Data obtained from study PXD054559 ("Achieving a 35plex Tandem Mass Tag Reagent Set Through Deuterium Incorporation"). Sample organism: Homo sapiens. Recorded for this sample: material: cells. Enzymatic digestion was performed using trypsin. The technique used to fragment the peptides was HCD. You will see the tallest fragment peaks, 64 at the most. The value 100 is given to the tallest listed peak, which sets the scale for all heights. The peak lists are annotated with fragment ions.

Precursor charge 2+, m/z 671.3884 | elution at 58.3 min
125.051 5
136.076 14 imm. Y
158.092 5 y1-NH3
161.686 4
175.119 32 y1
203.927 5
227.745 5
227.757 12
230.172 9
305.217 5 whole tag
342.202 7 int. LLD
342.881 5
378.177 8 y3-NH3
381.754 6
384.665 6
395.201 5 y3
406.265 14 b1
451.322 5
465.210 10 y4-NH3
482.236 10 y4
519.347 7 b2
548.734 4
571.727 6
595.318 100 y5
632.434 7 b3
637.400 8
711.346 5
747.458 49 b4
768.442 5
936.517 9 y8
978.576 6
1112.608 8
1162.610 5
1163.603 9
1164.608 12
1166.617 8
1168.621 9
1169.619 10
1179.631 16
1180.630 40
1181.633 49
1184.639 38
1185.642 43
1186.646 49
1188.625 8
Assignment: [TMTpro]-TLLDISGYR
Confidence in the match: very strong
Formula: C54[13C]7H101N13[15N]2O18 | Precursor error: -0.2 ppm | Backbone bonds with an ion: 7 of 8 | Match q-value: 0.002 | Species: Homo sapiens